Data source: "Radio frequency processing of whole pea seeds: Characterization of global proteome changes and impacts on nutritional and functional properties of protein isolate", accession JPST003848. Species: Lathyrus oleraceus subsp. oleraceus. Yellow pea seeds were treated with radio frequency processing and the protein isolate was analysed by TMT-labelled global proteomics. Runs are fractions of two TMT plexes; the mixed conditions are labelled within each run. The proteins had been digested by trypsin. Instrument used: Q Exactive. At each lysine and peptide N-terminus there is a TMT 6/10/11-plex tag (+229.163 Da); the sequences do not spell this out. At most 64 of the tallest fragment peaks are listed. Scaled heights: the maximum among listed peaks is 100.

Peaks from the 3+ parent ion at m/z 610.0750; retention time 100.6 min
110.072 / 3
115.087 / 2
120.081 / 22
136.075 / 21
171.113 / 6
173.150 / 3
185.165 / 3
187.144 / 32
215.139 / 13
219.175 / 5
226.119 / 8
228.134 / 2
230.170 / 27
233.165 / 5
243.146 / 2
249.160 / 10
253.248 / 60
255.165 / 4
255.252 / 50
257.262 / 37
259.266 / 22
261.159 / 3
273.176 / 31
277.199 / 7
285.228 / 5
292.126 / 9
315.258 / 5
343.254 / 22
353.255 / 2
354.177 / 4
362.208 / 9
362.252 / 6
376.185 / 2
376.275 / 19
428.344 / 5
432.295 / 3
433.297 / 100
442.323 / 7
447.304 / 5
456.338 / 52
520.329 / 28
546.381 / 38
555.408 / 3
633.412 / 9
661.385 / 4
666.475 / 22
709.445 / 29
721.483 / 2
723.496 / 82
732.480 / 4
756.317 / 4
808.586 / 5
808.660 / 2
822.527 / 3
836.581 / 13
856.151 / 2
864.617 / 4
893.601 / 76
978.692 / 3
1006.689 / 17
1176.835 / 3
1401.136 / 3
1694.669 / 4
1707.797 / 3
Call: LLPLGLGLLYLGK
Assignment confidence: 99%
Alternatives: none found
Molecular formula: C84[13C]8H156N16[15N]2O19; Monoisotopic mass: 1827.2003 Da; Precursor error: +1.6 ppm; Share of listed intensity explained: 55%
Marked peaks: 136.08 Y immonium; 171.11 int. LG; 228.13 int. GLG; 230.17 whole tag; 315.26 a1; 343.25 b1; 376.28 y1; 428.34 a2; 433.30 y2; 456.34 b2; 546.38 y3; 666.48 b4; 709.45 y4; 723.50 b5; 808.59 a6; 822.53 y5; 836.58 b6; 893.60 b7; 978.69 a8; 1006.69 b8